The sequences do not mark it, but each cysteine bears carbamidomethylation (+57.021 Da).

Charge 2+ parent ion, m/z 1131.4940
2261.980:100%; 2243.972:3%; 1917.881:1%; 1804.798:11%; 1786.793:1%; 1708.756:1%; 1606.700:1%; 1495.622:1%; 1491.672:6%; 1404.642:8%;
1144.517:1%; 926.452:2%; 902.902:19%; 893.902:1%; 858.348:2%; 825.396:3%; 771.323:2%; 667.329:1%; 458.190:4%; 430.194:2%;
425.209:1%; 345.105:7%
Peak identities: [(345.105, "b3"), (425.209, "y3"), (430.194, "a4"), (458.190, "b4"), (667.329, "y5"), (771.323, "b7"), (825.396, "y7"), (858.348, "b8"), (893.902, "y16-H2O(2+)"), (902.902, "y16(2+)"), (926.452, "y8"), (1144.517, "y10"), (1404.642, "y12"), (1491.672, "y13"), (1606.700, "y14"), (1708.756, "b16"), (1786.793, "y16-H2O"), (1804.798, "y16"), (1917.881, "y17"), (2261.980, "precursor")]
Candidate: DNDLPTDSPYM[Oxidation]ATGTLEDYK (firm, 99%)
Mods: oxidation on M11; Elemental formula: C96H144N22O39S; Calculated monoisotopic mass: 2260.9682 Da; Mass error: +2.3 ppm; Matched intensity: 98%; Bond coverage: 11 of 19; Measured neutral mass: 2260.973 Da

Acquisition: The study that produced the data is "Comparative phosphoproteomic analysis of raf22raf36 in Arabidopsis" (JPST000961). This one is from Arabidopsis thaliana. Digest: trypsin. Spectrometer: TripleTOF 5600.